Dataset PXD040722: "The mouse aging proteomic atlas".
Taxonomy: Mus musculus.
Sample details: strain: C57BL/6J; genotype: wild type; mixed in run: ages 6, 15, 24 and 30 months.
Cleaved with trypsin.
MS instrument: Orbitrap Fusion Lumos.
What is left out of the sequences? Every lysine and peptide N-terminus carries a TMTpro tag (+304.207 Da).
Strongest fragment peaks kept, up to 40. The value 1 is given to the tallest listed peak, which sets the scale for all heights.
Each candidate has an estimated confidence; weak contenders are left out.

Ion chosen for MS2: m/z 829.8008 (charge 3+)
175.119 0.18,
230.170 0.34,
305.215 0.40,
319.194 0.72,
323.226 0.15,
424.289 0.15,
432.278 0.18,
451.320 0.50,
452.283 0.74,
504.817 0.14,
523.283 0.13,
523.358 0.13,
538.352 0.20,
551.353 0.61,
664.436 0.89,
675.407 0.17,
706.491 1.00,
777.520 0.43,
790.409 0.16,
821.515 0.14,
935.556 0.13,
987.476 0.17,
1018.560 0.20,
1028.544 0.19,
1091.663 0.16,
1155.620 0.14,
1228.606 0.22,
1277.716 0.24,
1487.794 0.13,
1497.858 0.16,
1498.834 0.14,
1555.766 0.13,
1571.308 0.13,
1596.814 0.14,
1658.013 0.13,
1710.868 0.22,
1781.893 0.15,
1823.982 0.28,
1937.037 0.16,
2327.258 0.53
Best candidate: FVLINW[Dioxidation]TGEGVNDVRK [probable, 85%]
Chemical formula: C100[13C]14H181N25[15N]4O32 | Mass error: +1.1 ppm | Intensity explained: 61% | Cleavages seen: 11 of 15 | From protein: Drebrin-like protein (Dbnl, Q62418) | Residues: 79-94 | Species: Mus musculus | Precursor neutral mass: 2486.381 Da
Ions assigned:
175.119 0.18 ?,
230.170 0.34 ?,
305.215 0.40 intact tag,
319.194 0.72 ?,
323.226 0.15 ?,
424.289 0.15 a1+,
432.278 0.18 ?,
451.320 0.50 y1+,
452.283 0.74 b1+,
504.817 0.14 ?,
523.283 0.13 ?,
523.358 0.13 a2+,
538.352 0.20 ?,
551.353 0.61 b2+,
664.436 0.89 b3+,
675.407 0.17 ?,
706.491 1.00 y3+,
777.520 0.43 b4+,
790.409 0.16 y11-NH3++,
821.515 0.14 y4+,
935.556 0.13 y5+,
987.476 0.17 ?,
1018.560 0.20 y15++,
1028.544 0.19 ?,
1091.663 0.16 y7+,
1155.620 0.14 ?,
1228.606 0.22 ?,
1277.716 0.24 y9+,
1487.794 0.13 ?,
1497.858 0.16 ?,
1498.834 0.14 ?,
1555.766 0.13 ?,
1571.308 0.13 ?,
1596.814 0.14 y11+,
1658.013 0.13 ?,
1710.868 0.22 y12+,
1781.893 0.15 b13+,
1823.982 0.28 y13+,
1937.037 0.16 y14+,
2327.258 0.53 ?